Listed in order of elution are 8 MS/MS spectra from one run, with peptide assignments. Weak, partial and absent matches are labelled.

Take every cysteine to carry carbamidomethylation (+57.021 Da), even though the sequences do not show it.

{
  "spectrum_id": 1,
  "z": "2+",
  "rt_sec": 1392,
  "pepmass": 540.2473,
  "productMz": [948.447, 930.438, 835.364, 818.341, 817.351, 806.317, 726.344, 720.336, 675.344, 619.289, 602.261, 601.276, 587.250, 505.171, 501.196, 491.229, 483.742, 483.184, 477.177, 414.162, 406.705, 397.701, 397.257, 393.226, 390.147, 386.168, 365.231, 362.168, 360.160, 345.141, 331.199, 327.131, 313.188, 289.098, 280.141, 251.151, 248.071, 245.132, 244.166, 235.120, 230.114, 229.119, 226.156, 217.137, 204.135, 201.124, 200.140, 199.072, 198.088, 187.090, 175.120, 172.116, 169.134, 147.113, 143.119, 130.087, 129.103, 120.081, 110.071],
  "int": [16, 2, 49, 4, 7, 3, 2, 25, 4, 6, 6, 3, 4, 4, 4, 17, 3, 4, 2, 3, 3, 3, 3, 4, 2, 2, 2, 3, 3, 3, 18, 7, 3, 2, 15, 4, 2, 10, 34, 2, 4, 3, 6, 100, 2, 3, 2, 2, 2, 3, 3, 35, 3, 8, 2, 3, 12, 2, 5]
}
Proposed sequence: MLDTQCSPK
Match probability: 99%
Precursor error: +1.2 ppm; Share of listed intensity explained: 74%
Assigned peaks: 129.103 [y1-H2O]; 130.087 [y1-NH3]; 147.113 [y1]; 201.124 [internal LD-CO]; 217.137 [a2]; 226.156 [y2-H2O]; 229.119 [internal LD]; 230.114 [internal TQ]; 244.166 [y2]; 245.132 [b2]; 248.071 [internal CS]; 289.098 [internal QC]; 313.188 [y3-H2O]; 327.131 [internal DTQ-H2O]; 331.199 [y3]; 345.141 [internal DTQ]; 360.160 [b3]; 390.147 [internal TQC]; 477.177 [internal TQCS]; 491.229 [y4]; 505.171 [internal DTQC]; 601.276 [y5-H2O]; 602.261 [y5-NH3]; 619.289 [y5]; 720.336 [y6]; 817.351 [y7-H2O]; 818.341 [y7-NH3]; 835.364 [y7]; 930.438 [y8-H2O]; 948.447 [y8]

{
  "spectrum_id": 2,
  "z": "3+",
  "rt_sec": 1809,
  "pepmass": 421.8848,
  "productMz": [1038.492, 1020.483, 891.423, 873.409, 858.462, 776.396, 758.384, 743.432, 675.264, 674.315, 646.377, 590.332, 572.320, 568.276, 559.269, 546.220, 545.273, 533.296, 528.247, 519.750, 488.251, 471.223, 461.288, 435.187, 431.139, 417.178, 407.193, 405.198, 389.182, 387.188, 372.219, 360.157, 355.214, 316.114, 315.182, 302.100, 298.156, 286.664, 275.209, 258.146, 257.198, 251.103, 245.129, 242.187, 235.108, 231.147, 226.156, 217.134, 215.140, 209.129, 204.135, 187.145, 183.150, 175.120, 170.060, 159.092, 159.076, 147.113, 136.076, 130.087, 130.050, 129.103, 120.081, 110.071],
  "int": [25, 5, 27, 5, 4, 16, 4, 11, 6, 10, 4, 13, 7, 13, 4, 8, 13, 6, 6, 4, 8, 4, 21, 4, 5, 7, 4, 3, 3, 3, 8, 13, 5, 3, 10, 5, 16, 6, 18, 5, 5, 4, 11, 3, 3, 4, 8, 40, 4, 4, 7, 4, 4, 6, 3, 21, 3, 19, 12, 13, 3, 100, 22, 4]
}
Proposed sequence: KPFDGEEWKK
Match probability: 99%
Precursor error: +2.4 ppm; Share of listed intensity explained: 79%
Assigned peaks: 120.081 [imm F]; 129.103 [y1-H2O]; 130.087 [y1-NH3]; 147.113 [y1]; 159.092 [imm W]; 209.129 [b2-NH3]; 217.134 [internal PF-CO]; 226.156 [b2]; 231.147 [y3^2+]; 245.129 [internal PF]; 257.198 [y2-H2O]; 275.209 [y2]; 286.664 [y4-H2O^2+]; 302.100 [internal DGE]; 315.182 [internal WK]; 316.114 [internal GEE]; 355.214 [b3-H2O]; 360.157 [internal PFD]; 417.178 [internal PFDG]; 431.139 [internal DGEE]; 461.288 [y3]; 471.223 [b4-NH3]; 488.251 [b4]; 519.750 [y8^2+]; 528.247 [b5-NH3]; 545.273 [b5]; 546.220 [internal PFDGE]; 559.269 [b9^2+]; 568.276 [y9^2+]; 572.320 [y4-H2O]; 590.332 [y4]; 674.315 [b6]; 675.264 [internal PFDGEE]; 758.384 [y6-H2O]; 776.396 [y6]; 873.409 [y7-H2O]; 891.423 [y7]; 1020.483 [y8-H2O]; 1038.492 [y8]

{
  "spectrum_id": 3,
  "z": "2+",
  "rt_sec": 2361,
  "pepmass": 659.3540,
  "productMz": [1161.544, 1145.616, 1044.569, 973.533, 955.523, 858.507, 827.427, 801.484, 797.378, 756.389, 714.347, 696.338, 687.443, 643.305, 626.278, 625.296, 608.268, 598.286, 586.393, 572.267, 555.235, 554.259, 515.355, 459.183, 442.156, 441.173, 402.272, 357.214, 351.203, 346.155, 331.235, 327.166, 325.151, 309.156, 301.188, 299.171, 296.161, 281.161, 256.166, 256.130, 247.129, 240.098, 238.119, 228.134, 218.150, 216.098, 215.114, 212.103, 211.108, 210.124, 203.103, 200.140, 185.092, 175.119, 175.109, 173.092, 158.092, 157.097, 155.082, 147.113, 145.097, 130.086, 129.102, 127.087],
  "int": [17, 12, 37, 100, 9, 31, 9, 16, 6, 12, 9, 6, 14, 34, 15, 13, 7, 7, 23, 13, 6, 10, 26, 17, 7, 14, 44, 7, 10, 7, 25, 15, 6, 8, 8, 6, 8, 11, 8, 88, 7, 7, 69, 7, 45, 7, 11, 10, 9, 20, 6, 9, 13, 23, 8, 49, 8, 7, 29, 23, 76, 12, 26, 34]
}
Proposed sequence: ATTAN(+0.98)GNTALAIAK
Match probability: 99%
Precursor error: -0.1 ppm; Share of listed intensity explained: 61%
Assigned peaks: 129.102 [y1-H2O]; 130.086 [y1-NH3]; 145.097 [a2]; 147.113 [y1]; 155.082 [b2-H2O]; 173.092 [b2]; 175.109 [internal TT-CO]; 185.092 [internal TT-H2O]; 200.140 [y2-H2O]; 203.103 [internal TT]; 216.098 [internal NT]; 218.150 [y2]; 256.130 [b3-H2O]; 256.166 [internal ALA]; 327.166 [b4-H2O]; 331.235 [y3]; 357.214 [internal TALA]; 402.272 [y4]; 515.355 [y5]; 586.393 [y6]; 687.443 [y7]; 801.484 [y8]; 858.507 [y9]; 955.523 [y10-H2O]; 973.533 [y10]; 1044.569 [y11]; 1145.616 [y12]

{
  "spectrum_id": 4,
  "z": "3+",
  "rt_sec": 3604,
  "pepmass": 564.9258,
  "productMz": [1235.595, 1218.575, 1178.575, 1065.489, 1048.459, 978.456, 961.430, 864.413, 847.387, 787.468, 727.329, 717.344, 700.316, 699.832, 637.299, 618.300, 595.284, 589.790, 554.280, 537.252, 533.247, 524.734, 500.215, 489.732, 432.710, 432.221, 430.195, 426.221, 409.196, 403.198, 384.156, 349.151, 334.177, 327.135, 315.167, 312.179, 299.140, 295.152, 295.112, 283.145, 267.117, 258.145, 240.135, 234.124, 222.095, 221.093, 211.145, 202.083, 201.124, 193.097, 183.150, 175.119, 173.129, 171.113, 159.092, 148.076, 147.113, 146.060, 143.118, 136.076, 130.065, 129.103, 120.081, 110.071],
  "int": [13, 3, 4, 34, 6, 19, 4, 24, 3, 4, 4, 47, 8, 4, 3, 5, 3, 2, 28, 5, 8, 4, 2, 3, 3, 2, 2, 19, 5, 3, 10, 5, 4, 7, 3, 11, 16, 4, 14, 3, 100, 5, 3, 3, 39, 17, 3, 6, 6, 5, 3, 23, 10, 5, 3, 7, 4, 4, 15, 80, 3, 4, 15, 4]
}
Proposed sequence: MYYGLSNFYQNHR
Match probability: 99%
Precursor error: +2.4 ppm; Share of listed intensity explained: 86%
Assigned peaks: 110.071 [imm H]; 120.081 [imm F]; 136.076 [imm Y]; 143.118 [internal GL-CO]; 171.113 [internal GL]; 173.129 [internal LS-CO]; 175.119 [y1]; 193.097 [internal YG-CO]; 201.124 [internal LS]; 202.083 [internal SN]; 221.093 [internal YG]; 240.135 [internal GLS-H2O]; 258.145 [internal GLS]; 267.117 [a2]; 295.112 [b2]; 295.152 [y2-NH3]; 299.140 [internal YY-CO]; 312.179 [y2]; 315.167 [internal LSN]; 327.135 [internal YY]; 334.177 [internal YGL]; 349.151 [internal SNF]; 384.156 [internal YYG]; 409.196 [y3-NH3]; 426.221 [y3]; 432.710 [y6^2+]; 489.732 [y7^2+]; 524.734 [y8-NH3^2+]; 533.247 [y8^2+]; 537.252 [y4-NH3]; 554.280 [y4]; 589.790 [y9^2+]; 618.300 [y10^2+]; 699.832 [y11^2+]; 700.316 [y5-NH3]; 717.344 [y5]; 847.387 [y6-NH3]; 864.413 [y6]; 961.430 [y7-NH3]; 978.456 [y7]; 1048.459 [y8-NH3]; 1065.489 [y8]; 1178.575 [y9]; 1218.575 [y10-NH3]; 1235.595 [y10]

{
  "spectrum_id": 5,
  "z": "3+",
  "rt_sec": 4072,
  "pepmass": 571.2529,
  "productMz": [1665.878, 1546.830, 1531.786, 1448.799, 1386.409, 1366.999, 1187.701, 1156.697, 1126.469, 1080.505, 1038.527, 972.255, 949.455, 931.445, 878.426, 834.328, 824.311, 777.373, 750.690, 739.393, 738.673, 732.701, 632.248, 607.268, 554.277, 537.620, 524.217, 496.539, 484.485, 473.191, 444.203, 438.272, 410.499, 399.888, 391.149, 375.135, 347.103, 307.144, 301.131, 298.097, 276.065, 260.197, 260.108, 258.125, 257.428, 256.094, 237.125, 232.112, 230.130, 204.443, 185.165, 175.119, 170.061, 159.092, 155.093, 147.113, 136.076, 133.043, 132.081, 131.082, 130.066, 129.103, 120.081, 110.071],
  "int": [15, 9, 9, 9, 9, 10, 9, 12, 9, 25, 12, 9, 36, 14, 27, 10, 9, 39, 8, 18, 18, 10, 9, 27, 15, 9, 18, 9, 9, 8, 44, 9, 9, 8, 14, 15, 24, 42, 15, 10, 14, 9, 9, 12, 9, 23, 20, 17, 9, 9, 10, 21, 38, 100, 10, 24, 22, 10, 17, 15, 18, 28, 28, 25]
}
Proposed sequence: WADCVMATGLYHCK
Match probability: 99%
Precursor error: +3.0 ppm; Share of listed intensity explained: 56%
Assigned peaks: 110.071 [imm H]; 129.103 [y1-H2O]; 133.043 [imm C(cam)]; 136.076 [imm Y]; 147.113 [y1]; 159.092 [imm W]; 230.130 [a2]; 232.112 [internal CV-CO]; 258.125 [b2]; 260.108 [internal CV]; 276.065 [internal DC]; 298.097 [internal HC]; 301.131 [internal YH]; 307.144 [y2]; 347.103 [internal ADC]; 375.135 [internal DCV]; 391.149 [internal CVM]; 444.203 [y3]; 607.268 [y4]; 632.248 [b5]; 777.373 [y6]; 834.328 [b7]; 878.426 [y7]; 931.445 [y8-H2O]; 949.455 [y8]; 1080.505 [y9]

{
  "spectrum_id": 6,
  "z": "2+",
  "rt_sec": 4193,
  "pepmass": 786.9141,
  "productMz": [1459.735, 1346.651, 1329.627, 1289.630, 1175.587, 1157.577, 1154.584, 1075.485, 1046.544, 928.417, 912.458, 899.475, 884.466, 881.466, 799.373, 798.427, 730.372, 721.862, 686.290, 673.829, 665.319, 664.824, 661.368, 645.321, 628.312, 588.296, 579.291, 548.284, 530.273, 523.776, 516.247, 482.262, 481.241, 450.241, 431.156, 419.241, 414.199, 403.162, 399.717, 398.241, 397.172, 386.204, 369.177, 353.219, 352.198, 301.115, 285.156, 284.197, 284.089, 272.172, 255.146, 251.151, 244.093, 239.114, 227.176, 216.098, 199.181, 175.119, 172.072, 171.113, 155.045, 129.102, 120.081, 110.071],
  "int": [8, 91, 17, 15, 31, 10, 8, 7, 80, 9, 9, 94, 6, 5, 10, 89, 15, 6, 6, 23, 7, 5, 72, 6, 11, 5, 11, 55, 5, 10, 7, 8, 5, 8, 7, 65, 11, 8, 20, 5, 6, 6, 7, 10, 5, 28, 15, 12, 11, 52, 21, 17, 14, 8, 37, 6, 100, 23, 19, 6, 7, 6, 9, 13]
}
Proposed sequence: LLGNEFTHLEFPR
Match probability: 99%
Precursor error: +2.6 ppm; Share of listed intensity explained: 90%
Assigned peaks: 110.071 [imm H]; 120.081 [imm F]; 171.113 [internal LG]; 172.072 [internal GN]; 175.119 [y1]; 199.181 [a2]; 216.098 [internal NE-CO]; 227.176 [b2]; 239.114 [internal TH]; 244.093 [internal NE]; 251.151 [internal HL]; 255.146 [y2-NH3]; 272.172 [y2]; 284.197 [b3]; 285.156 [internal LGN]; 301.115 [internal GNE]; 352.198 [internal THL]; 398.241 [b4]; 399.717 [y6^2+]; 414.199 [internal LGNE]; 419.241 [y3]; 450.241 [y7^2+]; 481.241 [internal THLE]; 523.776 [y8^2+]; 530.273 [y4-H2O]; 548.284 [y4]; 579.291 [y9-H2O^2+]; 588.296 [y9^2+]; 645.321 [y10^2+]; 661.368 [y5]; 664.824 [y11-H2O^2+]; 665.319 [y11-NH3^2+]; 673.829 [y11^2+]; 721.862 [y12-NH3^2+]; 730.372 [y12^2+]; 798.427 [y6]; 881.466 [y7-H2O]; 884.466 [a8]; 899.475 [y7]; 912.458 [b8]; 1046.544 [y8]; 1154.584 [b10]; 1157.577 [y9-H2O]; 1175.587 [y9]; 1289.630 [y10]; 1329.627 [y11-NH3]; 1346.651 [y11]; 1459.735 [y12]

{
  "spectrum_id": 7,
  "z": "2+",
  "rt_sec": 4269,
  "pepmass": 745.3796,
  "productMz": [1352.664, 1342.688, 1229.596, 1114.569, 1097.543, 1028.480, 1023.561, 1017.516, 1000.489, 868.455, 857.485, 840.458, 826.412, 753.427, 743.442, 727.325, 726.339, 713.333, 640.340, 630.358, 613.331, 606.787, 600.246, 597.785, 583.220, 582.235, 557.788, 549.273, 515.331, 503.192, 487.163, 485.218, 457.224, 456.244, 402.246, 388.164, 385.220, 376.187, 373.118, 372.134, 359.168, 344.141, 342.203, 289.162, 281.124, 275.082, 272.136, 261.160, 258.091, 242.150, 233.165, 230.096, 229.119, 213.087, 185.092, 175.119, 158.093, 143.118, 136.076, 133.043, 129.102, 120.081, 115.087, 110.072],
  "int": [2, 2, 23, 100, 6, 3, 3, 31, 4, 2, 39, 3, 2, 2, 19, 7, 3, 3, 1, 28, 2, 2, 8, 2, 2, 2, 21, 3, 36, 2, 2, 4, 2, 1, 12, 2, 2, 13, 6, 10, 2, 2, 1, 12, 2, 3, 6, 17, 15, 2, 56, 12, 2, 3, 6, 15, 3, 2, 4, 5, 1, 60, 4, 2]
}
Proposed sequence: FLDPCNLDLINR
Match probability: 99%
Precursor error: +3.5 ppm; Share of listed intensity explained: 92%
Assigned peaks: 120.081 [imm F]; 133.043 [imm C(cam)]; 158.093 [y1-NH3]; 175.119 [y1]; 185.092 [internal DP-CO]; 213.087 [internal DP]; 229.119 [internal LD]; 230.096 [internal PC-CO]; 233.165 [a2]; 258.091 [internal PC]; 261.160 [b2]; 272.136 [y2-NH3]; 275.082 [internal CN]; 289.162 [y2]; 342.203 [internal LDL]; 372.134 [internal PCN]; 373.118 [internal DPC]; 376.187 [b3]; 385.220 [y3-NH3]; 388.164 [internal CNL]; 402.246 [y3]; 456.244 [internal NLDL]; 485.218 [internal PCNL]; 487.163 [internal DPCN]; 503.192 [internal CNLD]; 515.331 [y4]; 549.273 [y9-NH3^2+]; 557.788 [y9^2+]; 600.246 [internal PCNLD]; 606.787 [y10-NH3^2+]; 613.331 [y5-NH3]; 630.358 [y5]; 713.333 [internal PCNLDL]; 743.442 [y6]; 840.458 [y7-NH3]; 857.485 [y7]; 1000.489 [y8-NH3]; 1017.516 [y8]; 1097.543 [y9-NH3]; 1114.569 [y9]; 1229.596 [y10]; 1342.688 [y11]

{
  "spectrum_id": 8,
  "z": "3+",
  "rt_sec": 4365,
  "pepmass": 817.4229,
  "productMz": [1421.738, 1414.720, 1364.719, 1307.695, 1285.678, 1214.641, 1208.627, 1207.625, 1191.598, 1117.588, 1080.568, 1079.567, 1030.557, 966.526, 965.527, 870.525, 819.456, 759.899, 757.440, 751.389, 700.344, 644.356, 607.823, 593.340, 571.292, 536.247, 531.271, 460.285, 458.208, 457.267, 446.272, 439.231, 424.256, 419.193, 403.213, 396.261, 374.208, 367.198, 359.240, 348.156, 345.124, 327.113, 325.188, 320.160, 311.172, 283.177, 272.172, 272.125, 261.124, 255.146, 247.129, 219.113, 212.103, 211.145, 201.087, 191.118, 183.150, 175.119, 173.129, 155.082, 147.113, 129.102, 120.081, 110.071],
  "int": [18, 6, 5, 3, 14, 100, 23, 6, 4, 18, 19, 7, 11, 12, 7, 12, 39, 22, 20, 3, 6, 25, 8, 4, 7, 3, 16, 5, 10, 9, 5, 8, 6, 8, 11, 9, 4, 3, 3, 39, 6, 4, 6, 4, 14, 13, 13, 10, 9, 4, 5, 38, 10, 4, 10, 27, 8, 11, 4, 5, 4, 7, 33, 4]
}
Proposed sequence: FINSN(+0.98)LKFAEAPSCLIIQMPR
Match probability: 50%
Other contenders: FIN(+0.98)SNLKFAEAPSCLIIQMPR - 50%
Assigned peaks, taking the likeliest candidate: 120.081 [imm F]; 175.119 [y1]; 255.146 [y2-NH3]; 272.125 [internal AEA]; 272.172 [y2]; 327.113 [internal PSC-H2O]; 345.124 [internal PSC]; 348.156 [internal FAE]; 403.213 [y3]; 419.193 [internal FAEA]; 458.208 [internal PSCL]; 531.271 [y4]; 571.292 [internal PSCLI]; 607.823 [y10^2+]; 644.356 [y5]; 757.440 [y6]; 870.525 [y7]; 1030.557 [y8]; 1117.588 [y9]; 1214.641 [y10]; 1285.678 [y11]; 1414.720 [y12]

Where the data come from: The sample under study is from Homo sapiens. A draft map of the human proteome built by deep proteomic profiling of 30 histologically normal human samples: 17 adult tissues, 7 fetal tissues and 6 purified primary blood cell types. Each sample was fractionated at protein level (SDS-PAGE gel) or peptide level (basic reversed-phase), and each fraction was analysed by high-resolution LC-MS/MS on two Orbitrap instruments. Recorded for this sample: clinical group: histologically normal; time: adult; material: frontal cortex; extract: basic reversed-phase peptide fractionation; method: basic reversed-phase fractionation, LTQ Orbitrap Elite; fraction: 23. Fragmentation used: HCD.